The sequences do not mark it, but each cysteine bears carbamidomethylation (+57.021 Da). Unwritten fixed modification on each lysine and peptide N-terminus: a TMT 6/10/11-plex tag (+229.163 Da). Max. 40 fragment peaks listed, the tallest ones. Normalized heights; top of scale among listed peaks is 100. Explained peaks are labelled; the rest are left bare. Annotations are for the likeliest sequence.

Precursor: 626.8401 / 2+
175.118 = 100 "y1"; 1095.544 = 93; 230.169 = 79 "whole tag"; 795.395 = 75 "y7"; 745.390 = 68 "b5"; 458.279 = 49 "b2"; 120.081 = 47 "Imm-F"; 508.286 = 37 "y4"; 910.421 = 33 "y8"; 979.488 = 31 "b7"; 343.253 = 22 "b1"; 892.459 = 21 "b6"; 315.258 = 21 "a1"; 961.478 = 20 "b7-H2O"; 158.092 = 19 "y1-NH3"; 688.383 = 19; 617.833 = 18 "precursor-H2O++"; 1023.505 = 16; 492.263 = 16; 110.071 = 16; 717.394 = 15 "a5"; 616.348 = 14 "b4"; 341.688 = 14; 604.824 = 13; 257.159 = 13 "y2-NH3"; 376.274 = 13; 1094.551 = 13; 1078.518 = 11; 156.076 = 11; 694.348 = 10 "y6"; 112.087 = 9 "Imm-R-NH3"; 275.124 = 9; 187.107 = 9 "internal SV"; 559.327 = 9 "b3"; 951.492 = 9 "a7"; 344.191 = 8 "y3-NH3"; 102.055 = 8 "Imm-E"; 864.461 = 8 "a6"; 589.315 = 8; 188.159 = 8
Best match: IDTGEFSVR [0.99]
Modified residues: only the fixed ones
Formula: C52[13C]4H90N13[15N]O18
Theoretical neutral mass: 1251.6662 Da
Precursor error: -0.4 ppm
Explained intensity: 74%
Protein: Protein DD3-3 (NEMVEDRAFT_v1g239646, A7RNS1)
Residues: 585-593
Species: Nematostella vectensis
Order taken from the database: none

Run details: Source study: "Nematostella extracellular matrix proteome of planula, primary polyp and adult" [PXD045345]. This one is from Nematostella vectensis. For digestion, trypsin was used. Instrument of acquisition: Q Exactive.